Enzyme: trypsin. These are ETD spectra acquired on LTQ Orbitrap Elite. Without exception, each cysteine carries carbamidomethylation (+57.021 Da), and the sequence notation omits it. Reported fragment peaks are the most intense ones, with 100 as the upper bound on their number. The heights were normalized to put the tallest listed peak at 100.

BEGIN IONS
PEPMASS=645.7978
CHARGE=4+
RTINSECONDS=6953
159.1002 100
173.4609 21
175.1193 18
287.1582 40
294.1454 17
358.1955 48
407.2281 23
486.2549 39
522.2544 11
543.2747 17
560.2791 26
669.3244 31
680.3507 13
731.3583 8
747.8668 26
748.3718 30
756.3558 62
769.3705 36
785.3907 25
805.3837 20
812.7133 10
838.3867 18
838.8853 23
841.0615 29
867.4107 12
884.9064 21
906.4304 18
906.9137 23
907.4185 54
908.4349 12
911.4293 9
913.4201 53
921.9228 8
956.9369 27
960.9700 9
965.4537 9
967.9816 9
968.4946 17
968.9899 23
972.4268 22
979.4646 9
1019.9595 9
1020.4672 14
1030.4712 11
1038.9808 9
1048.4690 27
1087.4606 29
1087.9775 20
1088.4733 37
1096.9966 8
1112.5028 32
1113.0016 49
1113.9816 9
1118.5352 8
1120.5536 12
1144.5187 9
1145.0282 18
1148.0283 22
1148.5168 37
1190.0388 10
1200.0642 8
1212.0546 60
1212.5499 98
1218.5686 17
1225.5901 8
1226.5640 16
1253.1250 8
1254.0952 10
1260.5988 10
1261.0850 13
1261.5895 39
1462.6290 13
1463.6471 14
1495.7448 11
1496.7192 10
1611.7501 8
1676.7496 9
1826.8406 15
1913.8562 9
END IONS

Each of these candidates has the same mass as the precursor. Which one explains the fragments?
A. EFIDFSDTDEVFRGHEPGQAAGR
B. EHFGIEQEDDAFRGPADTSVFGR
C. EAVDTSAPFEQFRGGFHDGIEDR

A. c and z ion matches: 30 for A, 2 for B and 6 for C.

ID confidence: almost certain
Labelled peaks:
ion	m/z
y1+	175.1193
y8+	785.3907
y10+	979.4646
z1+	159.1002
z3+	287.1582
z4+	358.1955
z5+	486.2549
z6+	543.2747
z8+	769.3705
z9+	906.4304
z11++	560.2791
z14++	747.8668
z15++	805.3837
z17++	913.4201
z18++	956.9369
z19++	1030.4712
z20++	1087.9775
z21++	1144.5187
c2+	294.1454
c3+	407.2281
c4+	522.2544
c5+	669.3244
c6+	756.3558
c8+	972.4268
c9+	1087.4606
c12+	1462.6290
c14++	838.3867
c15++	906.9137
c17++	1019.9595
c18++	1048.4690
c19++	1112.5028
c20++	1148.0283
c22++	1212.0546
z11+H+	1120.5536
z14+H+	1495.7448
z17+H+	1826.8406
z14++ isotope	748.3718
c14++ isotope	838.8853
c17++ isotope	1020.4672
z20++ isotope	1088.4733
c19++ isotope	1113.0016
z21++ isotope	1145.0282
c22++ isotope	1212.5499